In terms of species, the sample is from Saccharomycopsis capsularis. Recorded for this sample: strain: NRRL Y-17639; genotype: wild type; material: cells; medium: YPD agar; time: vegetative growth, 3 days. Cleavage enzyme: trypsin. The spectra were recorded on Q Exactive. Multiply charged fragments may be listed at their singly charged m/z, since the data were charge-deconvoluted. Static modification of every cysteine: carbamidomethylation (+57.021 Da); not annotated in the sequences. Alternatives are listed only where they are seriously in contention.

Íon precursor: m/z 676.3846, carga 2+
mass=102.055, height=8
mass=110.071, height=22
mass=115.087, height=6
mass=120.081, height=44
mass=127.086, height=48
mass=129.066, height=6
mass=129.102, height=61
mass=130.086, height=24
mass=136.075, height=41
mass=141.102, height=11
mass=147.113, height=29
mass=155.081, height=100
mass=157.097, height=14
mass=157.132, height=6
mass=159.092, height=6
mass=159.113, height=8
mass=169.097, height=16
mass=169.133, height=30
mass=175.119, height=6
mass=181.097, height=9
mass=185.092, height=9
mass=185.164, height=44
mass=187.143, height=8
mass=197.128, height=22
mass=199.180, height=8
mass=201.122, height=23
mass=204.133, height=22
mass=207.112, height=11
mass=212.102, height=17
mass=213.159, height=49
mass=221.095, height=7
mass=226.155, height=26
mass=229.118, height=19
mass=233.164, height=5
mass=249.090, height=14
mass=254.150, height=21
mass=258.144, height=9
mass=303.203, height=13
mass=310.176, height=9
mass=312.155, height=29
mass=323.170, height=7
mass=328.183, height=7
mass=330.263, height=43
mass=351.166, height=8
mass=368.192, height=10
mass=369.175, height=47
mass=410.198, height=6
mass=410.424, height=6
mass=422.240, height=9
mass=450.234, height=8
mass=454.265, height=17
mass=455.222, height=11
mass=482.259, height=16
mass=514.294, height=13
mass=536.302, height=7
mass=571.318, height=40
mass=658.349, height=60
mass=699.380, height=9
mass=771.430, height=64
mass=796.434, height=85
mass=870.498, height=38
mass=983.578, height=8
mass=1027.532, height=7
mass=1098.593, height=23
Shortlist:
1. GPVDLVISGPNVGK 99%
Molecular formula: C60H102N16O19; Theoretical neutral mass: 1350.7507 Da; Mass error: +2.9 ppm; Intensity explained: 66%; From protein: Survival protein SurE-like phosphatase/nucleotidase domain-containing protein (DASC09_035980, A0AAV5QN06); Location: 112-125; Observed mass: 1350.755 Da; Order not shown by the fragments: G1-P2, P10-N11
Assignments: y1 (147.113), y2 (204.133), y3 (303.203), y5 (514.294), y6 (571.318), y7 (658.349), y8 (771.430), y9 (870.498), y10 (983.578), b2 (155.081), b3 (254.150), b4 (369.175), b5 (482.259), y1-H2O (129.102), y1-NH3 (130.086), b4-H2O (351.166), a2 (127.086), a3 (226.155), a5 (454.265), VG internal (157.097), PV-CO internal (169.133), LV-CO internal (185.164), PV internal (197.128), IS internal (201.122), PN internal (212.102), LV internal (213.159), DL internal (229.118), ISG internal (258.144), PVD internal (312.155), VDL internal (328.183), GPNV internal (368.192)